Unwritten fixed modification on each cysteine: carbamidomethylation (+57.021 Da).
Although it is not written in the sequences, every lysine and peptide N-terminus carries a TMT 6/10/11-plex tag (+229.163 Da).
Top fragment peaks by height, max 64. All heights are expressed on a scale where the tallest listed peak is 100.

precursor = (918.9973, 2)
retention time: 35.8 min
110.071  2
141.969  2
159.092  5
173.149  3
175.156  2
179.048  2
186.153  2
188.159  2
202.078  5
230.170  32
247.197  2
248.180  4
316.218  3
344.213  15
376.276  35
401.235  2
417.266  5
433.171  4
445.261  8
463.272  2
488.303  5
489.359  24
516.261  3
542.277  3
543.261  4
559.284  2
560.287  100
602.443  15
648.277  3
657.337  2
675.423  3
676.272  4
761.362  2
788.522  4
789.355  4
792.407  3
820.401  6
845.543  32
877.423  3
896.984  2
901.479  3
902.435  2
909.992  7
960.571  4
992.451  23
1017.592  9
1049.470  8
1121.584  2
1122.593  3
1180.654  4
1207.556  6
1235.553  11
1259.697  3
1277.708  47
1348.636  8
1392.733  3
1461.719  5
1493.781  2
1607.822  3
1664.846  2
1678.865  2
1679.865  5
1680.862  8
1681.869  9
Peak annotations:
| m/z | ion |
|---|---|
| 159.092 | imm. W |
| 230.170 | tag ion |
| 316.218 | a_1 |
| 344.213 | b_1 |
| 376.276 | y_1 |
| 417.266 | a_2 |
| 433.171 | DPYG internal |
| 445.261 | b_2 |
| 489.359 | y_2 |
| 542.277 | b_3-H2O |
| 543.261 | b_3-NH3 |
| 560.287 | b_3 |
| 602.443 | y_3 |
| 657.337 | b_4 |
| 676.272 | PYGDGW internal |
| 788.522 | y_4 |
| 792.407 | a_5 |
| 820.401 | b_5 |
| 845.543 | y_5 |
| 877.423 | b_6 |
| 909.992 | precursor-H2O++ |
| 960.571 | y_6 |
| 992.451 | b_7 |
| 1017.592 | y_7 |
| 1049.470 | b_8 |
| 1180.654 | y_8 |
| 1207.556 | a_9 |
| 1235.553 | b_9 |
| 1259.697 | y_9-H2O |
| 1277.708 | y_9 |
| 1348.636 | b_10 |
| 1392.733 | y_10 |
| 1461.719 | b_11 |
| 1493.781 | y_11 |
Peptide candidates: {"NTDPYGDGWIIK": "99%"}
Mods: only the fixed ones; Molecular formula: C79[13C]8H131N17[15N]2O24; Intensity explained: 83%; Backbone bonds with an ion: 11 of 11; Cleavage: one end was not made by the enzyme; Residues whose order the peaks leave open: none

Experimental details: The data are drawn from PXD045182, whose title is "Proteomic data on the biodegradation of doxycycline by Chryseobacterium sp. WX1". Sample: Chryseobacterium sp. P567. The sample: strain: WX1; material: cells; time: 24 h; medium: doxycycline degradation medium. The digest was prepared with trypsin. Mass spectrometer: Orbitrap Exploris 480. Fragmentation method: HCD.